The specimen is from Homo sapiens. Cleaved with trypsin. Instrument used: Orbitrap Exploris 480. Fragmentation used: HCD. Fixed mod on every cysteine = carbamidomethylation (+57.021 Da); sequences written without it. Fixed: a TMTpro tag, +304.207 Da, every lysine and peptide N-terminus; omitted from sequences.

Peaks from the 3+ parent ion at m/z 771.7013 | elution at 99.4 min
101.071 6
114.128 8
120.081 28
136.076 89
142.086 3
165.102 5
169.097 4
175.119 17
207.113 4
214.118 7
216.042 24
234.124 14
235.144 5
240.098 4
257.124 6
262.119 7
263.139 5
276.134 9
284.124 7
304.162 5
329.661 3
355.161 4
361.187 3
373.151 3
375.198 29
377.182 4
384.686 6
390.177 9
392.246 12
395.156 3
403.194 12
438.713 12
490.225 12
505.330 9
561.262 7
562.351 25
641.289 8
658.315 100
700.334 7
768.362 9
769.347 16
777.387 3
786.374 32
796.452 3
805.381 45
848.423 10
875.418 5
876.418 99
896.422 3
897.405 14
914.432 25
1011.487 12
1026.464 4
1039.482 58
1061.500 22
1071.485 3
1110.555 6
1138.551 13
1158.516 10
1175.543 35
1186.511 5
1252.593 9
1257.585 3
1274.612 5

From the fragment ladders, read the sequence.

The neutral mass of the precursor (m/z 771.7013, 3+) is 2312.082 Da.

The y-ion series, read from the C-terminus, with a start of 19.018 (water plus a proton):
y1 175.119: +156.101 = R
y2 304.162: +129.043 = E
y3 375.198: +71.036 = A
y4 490.225: +115.027 = D
y5 561.262: +71.037 = A
y6 658.315: +97.053 = P
y7 786.374: +128.059 = Q
y8 914.432: +128.058 = Q
y9 1061.500: +147.068 = F
y10 1175.543: +114.043 = N
y11 1274.612: +99.069 = V
From the final y ion to the whole peptide (MH+): 1038.48 = an unassigned stretch

The b ladder begins at 1.007 (a proton) and is read from the N-terminus:
b1 392.246: +391.239 = S with the terminal +304.21
b2 505.330: +113.084 = L/I
b3 562.351: +57.021 = G
b4 805.381: +243.030 = Y(+79.97)
b5 876.418: +71.037 = A
b6 1039.482: +163.064 = Y
b7 1138.551: +99.069 = V
b8 1252.593: +114.042 = N

This spectrum was matched to SLGY[Phospho]AYVNFQQPADAER, which has a computed mass of 2312.080 Da. Telling L from I takes more than these masses.

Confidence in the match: firm
Matched peaks: immonium Q (101.071); immonium F (120.081); immonium Y (136.076); int PA (169.097); y1 (175.119); int VN (214.118); immonium Y(ph) (216.042); int NF-CO (234.124); int YV-CO (235.144); int QQ (257.124); int NF (262.119); int YV (263.139); int FQ (276.134); int PAD (284.124); y2 (304.162); y6^2 (329.661); int PADA (355.161); int VNF (361.187); y3 (375.198); int YVN (377.182); y7-H2O^2 (384.686); int NFQ (390.177); b1 (392.246); y4 (490.225); b2 (505.330); y5 (561.262); b3 (562.351); y6-NH3 (641.289); y6 (658.315); y7-H2O (768.362); y7-NH3 (769.347); a4 (777.387); y7 (786.374); b4 (805.381); a5 (848.423); b5 (876.418); y8-H2O (896.422); y8-NH3 (897.405); y8 (914.432); a6 (1011.487); b6 (1039.482); y9 (1061.500); a7 (1110.555); b7 (1138.551); y10-NH3 (1158.516); y10 (1175.543); b8 (1252.593); y11-NH3 (1257.585); y11 (1274.612)